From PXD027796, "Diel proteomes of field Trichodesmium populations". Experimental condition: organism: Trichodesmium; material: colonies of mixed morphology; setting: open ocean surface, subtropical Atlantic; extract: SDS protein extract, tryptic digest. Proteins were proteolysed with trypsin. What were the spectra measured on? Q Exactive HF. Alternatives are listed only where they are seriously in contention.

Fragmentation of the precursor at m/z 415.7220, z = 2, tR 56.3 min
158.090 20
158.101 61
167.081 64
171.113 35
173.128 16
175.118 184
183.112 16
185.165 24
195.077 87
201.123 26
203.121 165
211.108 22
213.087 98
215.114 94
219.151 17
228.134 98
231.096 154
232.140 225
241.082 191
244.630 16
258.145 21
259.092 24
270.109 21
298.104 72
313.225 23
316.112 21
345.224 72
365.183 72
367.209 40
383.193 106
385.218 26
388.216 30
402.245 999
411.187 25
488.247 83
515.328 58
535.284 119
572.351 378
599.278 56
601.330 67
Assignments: 175.12 is y1, 232.14 is y2, 345.22 is y3, 402.25 is y4, 515.33 is y5, 572.35 is y6, 259.09 is b2, 316.11 is b3, 158.09 is y1-NH3, 215.11 is y2-NH3, 385.22 is y4-NH3, 241.08 is b2-H2O, 298.10 is b3-H2O, 411.19 is b4-H2O, 231.10 is a2, 171.11 is internal-GI, 228.13 is internal-GIG
Suggested sequence: EEGIGIGR (confidence 0.99)
PTMs: none
Calculated mass: 829.4294 Da
Precursor error: +0.1 ppm
Intensity explained: 68%
Backbone bonds with an ion: 6 of 7